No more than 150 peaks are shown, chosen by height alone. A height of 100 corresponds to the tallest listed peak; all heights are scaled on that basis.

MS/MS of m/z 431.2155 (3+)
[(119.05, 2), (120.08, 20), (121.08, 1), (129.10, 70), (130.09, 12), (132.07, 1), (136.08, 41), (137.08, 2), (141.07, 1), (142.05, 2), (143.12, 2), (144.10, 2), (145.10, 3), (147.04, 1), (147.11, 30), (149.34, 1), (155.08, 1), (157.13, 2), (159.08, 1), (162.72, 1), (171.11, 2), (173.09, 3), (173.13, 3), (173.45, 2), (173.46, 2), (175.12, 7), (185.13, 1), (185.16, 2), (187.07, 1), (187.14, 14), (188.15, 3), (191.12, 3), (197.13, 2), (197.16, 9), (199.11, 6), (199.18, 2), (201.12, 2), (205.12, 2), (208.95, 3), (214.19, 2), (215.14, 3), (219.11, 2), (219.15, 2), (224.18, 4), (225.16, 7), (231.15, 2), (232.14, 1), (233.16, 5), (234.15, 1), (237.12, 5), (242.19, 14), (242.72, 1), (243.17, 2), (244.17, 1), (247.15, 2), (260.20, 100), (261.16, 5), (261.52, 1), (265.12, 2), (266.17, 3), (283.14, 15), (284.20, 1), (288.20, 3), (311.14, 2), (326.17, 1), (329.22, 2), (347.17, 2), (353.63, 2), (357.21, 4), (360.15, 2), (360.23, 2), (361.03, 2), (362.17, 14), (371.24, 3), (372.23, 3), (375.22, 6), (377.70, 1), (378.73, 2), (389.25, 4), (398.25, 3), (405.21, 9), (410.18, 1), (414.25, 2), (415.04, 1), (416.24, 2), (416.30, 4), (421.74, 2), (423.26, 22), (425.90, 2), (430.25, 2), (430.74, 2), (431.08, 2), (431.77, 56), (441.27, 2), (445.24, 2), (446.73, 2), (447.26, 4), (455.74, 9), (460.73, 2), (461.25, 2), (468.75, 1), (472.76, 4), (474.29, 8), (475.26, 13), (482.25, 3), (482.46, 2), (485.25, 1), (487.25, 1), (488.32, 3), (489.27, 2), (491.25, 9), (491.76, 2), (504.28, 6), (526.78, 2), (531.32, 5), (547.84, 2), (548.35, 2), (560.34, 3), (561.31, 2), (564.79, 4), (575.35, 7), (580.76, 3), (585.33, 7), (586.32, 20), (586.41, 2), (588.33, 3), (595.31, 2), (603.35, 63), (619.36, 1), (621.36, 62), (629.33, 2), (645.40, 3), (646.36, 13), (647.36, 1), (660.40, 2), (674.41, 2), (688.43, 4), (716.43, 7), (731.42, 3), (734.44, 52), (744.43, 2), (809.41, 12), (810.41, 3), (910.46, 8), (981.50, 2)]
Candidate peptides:
1) YFATYDDKLR | almost certain
Mods: none
Formula: C60H86N14O18
Theoretical neutral mass: 1290.6245 Da
Precursor mass error: +0.2 ppm
Intensity explained: 17%
Cleavages seen: 8 of 9
Source protein: Stage 0 sporulation protein A homolog (CLOSTASPAR_02093, C0CYL6)
Position in protein: 283-292
Assignments: y1 175.12 | y2 288.20 | y3 416.30 | y4 531.32 | y4++ 266.17 | y6 809.41 | y6++ 405.21 | y7 910.46 | y7++ 455.74 | y8 981.50 | y8++ 491.25 | y9++ 564.79 | b2 311.14 | y5-NH3 629.33 | y7-H2O++ 446.73 | y8-H2O++ 482.25 | a2 283.14 | imm(F) 120.08 | imm(Y) 136.08 | imm(F) isotope 121.08 | imm(Y) isotope 137.08 | y8++ isotope 491.76 | y6 isotope 810.41

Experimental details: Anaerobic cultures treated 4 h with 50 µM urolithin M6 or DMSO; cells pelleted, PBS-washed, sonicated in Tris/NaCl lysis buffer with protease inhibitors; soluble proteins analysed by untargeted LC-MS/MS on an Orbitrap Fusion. The digesting enzyme was trypsin. The data come from Orbitrap Fusion.